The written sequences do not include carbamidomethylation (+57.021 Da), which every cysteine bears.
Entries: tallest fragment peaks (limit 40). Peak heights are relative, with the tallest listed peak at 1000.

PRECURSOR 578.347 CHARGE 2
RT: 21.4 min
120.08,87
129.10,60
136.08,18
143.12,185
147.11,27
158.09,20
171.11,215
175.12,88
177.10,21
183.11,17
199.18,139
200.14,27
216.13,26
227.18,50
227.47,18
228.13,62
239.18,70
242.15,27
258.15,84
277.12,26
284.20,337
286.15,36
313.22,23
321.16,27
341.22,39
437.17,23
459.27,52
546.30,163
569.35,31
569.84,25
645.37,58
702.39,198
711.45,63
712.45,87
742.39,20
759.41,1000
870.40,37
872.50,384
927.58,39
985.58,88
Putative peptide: GILLGGVSGVQR [confident, 99%]
Mods: none
Molecular formula: C50H90N16O15
Bonds covered: 8 of 11
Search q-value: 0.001
Annotated peaks:
175.12 y1
459.27 y4
546.30 y5
645.37 y6
702.39 y7
759.41 y8
872.50 y9
985.58 y10
171.11 b2
284.20 b3
158.09 y1-NH3
286.15 y2-NH3
742.39 y8-NH3
143.12 a2
199.18 internal IL-CO
200.14 internal VQ-CO
227.18 internal IL
228.13 internal VQ
341.22 internal LLGG

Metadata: The sample was digested using trypsin. Data were collected with HCD fragmentation on Q Exactive HF.